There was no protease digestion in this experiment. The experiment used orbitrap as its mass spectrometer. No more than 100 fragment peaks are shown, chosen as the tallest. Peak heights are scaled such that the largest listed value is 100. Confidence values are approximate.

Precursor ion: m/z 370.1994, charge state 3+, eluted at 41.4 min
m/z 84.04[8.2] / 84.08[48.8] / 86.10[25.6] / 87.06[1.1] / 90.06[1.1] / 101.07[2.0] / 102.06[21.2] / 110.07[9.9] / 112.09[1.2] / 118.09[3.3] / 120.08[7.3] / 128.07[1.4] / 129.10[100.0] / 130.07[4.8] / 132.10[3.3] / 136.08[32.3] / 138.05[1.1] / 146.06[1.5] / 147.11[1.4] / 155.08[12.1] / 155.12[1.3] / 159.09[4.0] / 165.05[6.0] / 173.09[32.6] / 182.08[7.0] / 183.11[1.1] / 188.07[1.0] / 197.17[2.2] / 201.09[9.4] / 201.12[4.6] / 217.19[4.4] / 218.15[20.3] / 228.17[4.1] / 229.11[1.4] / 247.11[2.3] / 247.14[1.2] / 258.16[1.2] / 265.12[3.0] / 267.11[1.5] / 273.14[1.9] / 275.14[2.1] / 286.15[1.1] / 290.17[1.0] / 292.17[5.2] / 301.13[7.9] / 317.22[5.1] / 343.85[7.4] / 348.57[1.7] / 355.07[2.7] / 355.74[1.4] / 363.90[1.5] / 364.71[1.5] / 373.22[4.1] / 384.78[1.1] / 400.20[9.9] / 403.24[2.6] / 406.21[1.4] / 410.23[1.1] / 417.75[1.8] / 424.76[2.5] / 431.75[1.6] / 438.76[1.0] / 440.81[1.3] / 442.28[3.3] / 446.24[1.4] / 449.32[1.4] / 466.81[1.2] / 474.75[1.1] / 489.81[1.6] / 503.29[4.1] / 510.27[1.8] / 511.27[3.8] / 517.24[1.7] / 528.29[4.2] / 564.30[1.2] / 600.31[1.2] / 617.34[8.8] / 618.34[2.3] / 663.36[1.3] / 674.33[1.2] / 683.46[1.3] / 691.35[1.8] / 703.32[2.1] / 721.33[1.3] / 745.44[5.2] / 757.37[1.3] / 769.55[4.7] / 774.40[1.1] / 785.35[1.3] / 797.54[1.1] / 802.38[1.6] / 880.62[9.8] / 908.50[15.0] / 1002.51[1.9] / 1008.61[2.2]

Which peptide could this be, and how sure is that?
AEYKNWVKA
Conf.: 99%

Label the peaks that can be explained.
y1 90.06
y2 218.15
y3 317.22
y4 503.29
y5 617.34
y6 745.44
y6^2+ 373.22
y7 908.50
b2 201.09
b8^2+ 510.27
y2-NH3 201.12
y5-NH3 600.31
y6-NH3^2+ 364.71
y7-NH3^2+ 446.24
b8-NH3 1002.51
a2 173.09
int NWV 400.20
int YKN 406.21
E-H2O immonium 84.04
K-NH3 immonium 84.08
N immonium 87.06
E immonium 102.06
Y immonium 136.08
W immonium 159.09

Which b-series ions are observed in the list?
b2 and b8.

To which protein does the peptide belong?
Uncharacterized protein CXorf38 (CXorf38, Q8TB03), residues 13 to 21.